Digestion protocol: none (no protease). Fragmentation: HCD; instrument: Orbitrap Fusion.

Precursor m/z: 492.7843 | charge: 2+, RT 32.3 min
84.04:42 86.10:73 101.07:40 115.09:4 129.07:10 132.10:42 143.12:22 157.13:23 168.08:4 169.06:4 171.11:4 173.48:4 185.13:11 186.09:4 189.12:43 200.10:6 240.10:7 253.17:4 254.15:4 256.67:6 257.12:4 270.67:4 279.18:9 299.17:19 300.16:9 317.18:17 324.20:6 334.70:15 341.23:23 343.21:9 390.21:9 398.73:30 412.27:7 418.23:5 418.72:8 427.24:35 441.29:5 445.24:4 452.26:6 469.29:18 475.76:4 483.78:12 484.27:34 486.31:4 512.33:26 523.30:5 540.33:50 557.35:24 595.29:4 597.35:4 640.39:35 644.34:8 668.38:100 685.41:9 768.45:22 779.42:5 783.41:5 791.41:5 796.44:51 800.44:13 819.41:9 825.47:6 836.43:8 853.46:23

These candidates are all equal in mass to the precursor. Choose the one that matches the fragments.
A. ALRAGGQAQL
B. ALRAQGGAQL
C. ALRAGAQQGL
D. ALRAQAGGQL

C fits best. The b and y ions that match come to 9 for A, 13 for B, 18 for C and 14 for D.

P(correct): 99%
Matched peaks: [(84.04, "imm. Q-NH3"), (86.10, "imm. L/I"), (101.07, "imm. Q"), (129.07, "int AG"), (132.10, "y1"), (157.13, "a2"), (171.11, "y2-H2O"), (185.13, "b2"), (186.09, "int QG"), (189.12, "y2"), (200.10, "int AQ"), (257.12, "int QQ"), (270.67, "b6^2"), (299.17, "y3-H2O"), (300.16, "y3-NH3"), (317.18, "y3"), (324.20, "b3-NH3"), (334.70, "b7^2"), (341.23, "b3"), (390.21, "b8-NH3^2"), (398.73, "b8^2"), (412.27, "b4"), (418.23, "b9-H2O^2"), (418.72, "b9-NH3^2"), (427.24, "b9^2"), (441.29, "a5"), (445.24, "y4"), (452.26, "b5-NH3"), (469.29, "b5"), (483.78, "prec-H2O^2"), (484.27, "prec-NH3^2"), (512.33, "a6"), (523.30, "b6-NH3"), (540.33, "b6"), (640.39, "a7"), (644.34, "y7"), (668.38, "b7"), (768.45, "a8"), (779.42, "b8-NH3"), (783.41, "y8-NH3"), (796.44, "b8"), (800.44, "y8"), (825.47, "a9"), (836.43, "b9-NH3"), (853.46, "b9")]